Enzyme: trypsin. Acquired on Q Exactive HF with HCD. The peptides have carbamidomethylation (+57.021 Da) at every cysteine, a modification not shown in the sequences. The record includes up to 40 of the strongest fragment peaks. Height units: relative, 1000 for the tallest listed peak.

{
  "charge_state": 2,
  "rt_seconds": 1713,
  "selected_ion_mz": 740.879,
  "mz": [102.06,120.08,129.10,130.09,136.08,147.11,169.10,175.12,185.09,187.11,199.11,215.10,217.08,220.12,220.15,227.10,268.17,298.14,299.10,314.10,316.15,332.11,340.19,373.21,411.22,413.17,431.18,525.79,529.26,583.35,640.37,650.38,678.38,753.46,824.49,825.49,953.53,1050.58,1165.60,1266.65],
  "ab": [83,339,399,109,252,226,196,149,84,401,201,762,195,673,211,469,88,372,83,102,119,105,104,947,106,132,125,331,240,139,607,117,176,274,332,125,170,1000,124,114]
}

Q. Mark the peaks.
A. 147.11 [y(1) +K] | 373.21 [y(3) +PE] | 583.35 [y(5) +PL] | 640.37 [y(6) +G] | 753.46 [y(7) +L] | 824.49 [y(8) +A] | 953.53 [y(9) +E] | 1050.58 [y(10) +P] | 525.79 [y(10)(2+)] | 1165.60 [y(11) +D] | 1266.65 [y(12) +T] | 215.10 [b(2) +VD] | 316.15 [b(3) +T] | 431.18 [b(4) +D] | 129.10 [y(1)-18] | 130.09 [y(1)-17] | 298.14 [b(3)-18] | 413.17 [b(4)-18] | 187.11 [a(2)] | 199.11 [internal PE-28] | 217.08 [internal DT] | 227.10 [internal PE] | 268.17 [internal LGP] | 314.10 [internal DTD-18] | 332.11 [internal DTD] | 340.19 [internal LPE] | 411.22 [internal PEAL] | 102.06 [imm(E)]

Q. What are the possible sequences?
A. VDTDPEALGPLPEK
P(correct): 99%